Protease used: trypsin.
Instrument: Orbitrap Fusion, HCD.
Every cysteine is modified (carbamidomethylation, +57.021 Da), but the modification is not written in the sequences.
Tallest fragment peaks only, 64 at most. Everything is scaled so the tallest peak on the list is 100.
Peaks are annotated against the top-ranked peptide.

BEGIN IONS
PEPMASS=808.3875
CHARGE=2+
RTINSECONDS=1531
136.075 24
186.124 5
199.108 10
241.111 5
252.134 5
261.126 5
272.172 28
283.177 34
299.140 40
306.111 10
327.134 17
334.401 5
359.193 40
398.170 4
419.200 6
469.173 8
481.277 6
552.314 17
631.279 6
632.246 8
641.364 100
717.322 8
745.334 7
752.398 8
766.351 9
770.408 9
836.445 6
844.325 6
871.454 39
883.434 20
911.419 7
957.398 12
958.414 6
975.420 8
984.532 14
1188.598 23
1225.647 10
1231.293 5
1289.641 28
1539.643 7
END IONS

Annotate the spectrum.
  136.08 Y immonium
  186.12 int. GK
  199.11 int. PT
  261.13 int. M[Oxidation]I
  283.18 int. PGK
  299.14 a2
  306.11 int. TGM[Oxidation]
  327.13 b2
  359.19 y4
  419.20 int. TGM[Oxidation]I
  481.28 int. PGKPT
  552.31 int. PGKPTA
  632.25 b5
  641.36 y7
  745.33 b6
  752.40 y8-H2O
  770.41 y8
  871.45 y9
  911.42 b8-CH4SO
  957.40 b8-H2O
  975.42 b8
  984.53 y10
  1188.60 y12
  1225.65 y13-CH4SO
  1289.64 y13

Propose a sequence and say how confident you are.
1) YYTGM[Oxidation]ITEPGKPTAA: 99%

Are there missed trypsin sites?
No missed sites.

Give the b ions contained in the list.
b2, b5, b6 and b8.